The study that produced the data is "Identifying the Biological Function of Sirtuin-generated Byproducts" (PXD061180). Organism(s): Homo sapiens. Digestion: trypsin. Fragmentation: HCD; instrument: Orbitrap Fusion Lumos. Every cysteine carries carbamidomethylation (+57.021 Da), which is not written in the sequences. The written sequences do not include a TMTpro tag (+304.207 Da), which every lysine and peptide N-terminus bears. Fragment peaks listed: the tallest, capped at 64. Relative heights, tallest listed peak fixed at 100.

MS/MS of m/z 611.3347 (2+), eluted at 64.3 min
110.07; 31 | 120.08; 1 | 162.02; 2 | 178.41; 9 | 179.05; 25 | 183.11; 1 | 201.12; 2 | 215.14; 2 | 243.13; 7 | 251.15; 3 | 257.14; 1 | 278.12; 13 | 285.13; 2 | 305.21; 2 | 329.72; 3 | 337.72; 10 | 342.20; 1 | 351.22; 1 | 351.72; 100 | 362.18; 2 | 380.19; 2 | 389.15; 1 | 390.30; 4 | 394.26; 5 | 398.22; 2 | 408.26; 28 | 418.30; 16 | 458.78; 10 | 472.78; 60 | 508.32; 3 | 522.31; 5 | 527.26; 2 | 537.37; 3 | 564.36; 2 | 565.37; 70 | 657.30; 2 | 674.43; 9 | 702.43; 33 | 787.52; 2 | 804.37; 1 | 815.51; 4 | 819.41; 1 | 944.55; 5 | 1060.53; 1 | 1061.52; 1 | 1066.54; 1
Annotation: 179.05 [y1] | 278.12 [y2] | 657.30 [y5] | 804.37 [y6] | 418.30 [b1] | 565.37 [b2] | 702.43 [b3] | 815.51 [b4] | 408.26 [b4(2+)] | 944.55 [b5] | 472.78 [b5(2+)] | 522.31 [b6(2+)] | 389.15 [y3-H2O] | 390.30 [a1] | 537.37 [a2] | 674.43 [a3] | 787.52 [a4] | 215.14 [int. LE-CO] | 243.13 [int. LE] | 251.15 [int. HL] | 257.14 [int. FH-CO] | 285.13 [int. FH] | 342.20 [int. LEV] | 362.18 [int. HLE-H2O] | 380.19 [int. HLE] | 398.22 [int. FHL] | 527.26 [int. FHLE] | 110.07 [imm. H] | 120.08 [imm. F] | 305.21 [intact tag]
Candidate peptides:
  IFHLEVC [high]
PTMs: only the fixed ones | Elemental formula: C50[13C]7H89N11[15N]2O14S | Calculated monoisotopic mass: 1220.6548 Da | Mass error: +0.0 ppm | Share of listed intensity explained: 69% | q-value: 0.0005 | Neutral mass: 1220.655 Da | Cleavage: one end was not made by the enzyme | Residues the ladder does not order: none